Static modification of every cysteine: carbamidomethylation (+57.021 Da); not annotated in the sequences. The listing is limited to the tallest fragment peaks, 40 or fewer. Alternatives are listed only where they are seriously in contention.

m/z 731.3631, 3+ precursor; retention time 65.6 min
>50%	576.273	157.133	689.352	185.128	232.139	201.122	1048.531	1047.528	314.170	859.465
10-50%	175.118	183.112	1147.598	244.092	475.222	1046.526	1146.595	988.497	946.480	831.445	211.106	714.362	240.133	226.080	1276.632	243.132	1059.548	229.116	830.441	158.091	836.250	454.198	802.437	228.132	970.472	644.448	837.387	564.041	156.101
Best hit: EVNEIEKQYAEGLITNGER 0.99
Modified residues: none | Chemical formula: C93H150N26O35 | Calculated monoisotopic mass: 2191.0757 Da | Precursor mass error: -3.7 ppm | Explained intensity: 37% | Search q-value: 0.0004 | Measured neutral mass: 2191.067 Da
Peak assignments:
m/z 158.091: y1-NH3
m/z 175.118: y1
m/z 201.122: a2
m/z 211.106: b2-H2O
m/z 229.116: b2
m/z 475.222: y4
m/z 576.273: y5
m/z 689.352: y6
m/z 802.437: y7
m/z 859.465: y8
m/z 970.472: b8
m/z 988.497: y9
m/z 1059.548: y10

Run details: The sample is from Nitrospira moscoviensis. The sample: run type: fraction series; strain: M-1; genome: NZ_CP011801.1; material: cells; medium: NOB mineral salts medium with nitrite; setting: membrane bioreactor, steady state; extract: soluble protein fraction, high pH reversed-phase fractionated; fraction: high pH fraction 3. Digestion enzyme: trypsin. Instrument = Q Exactive.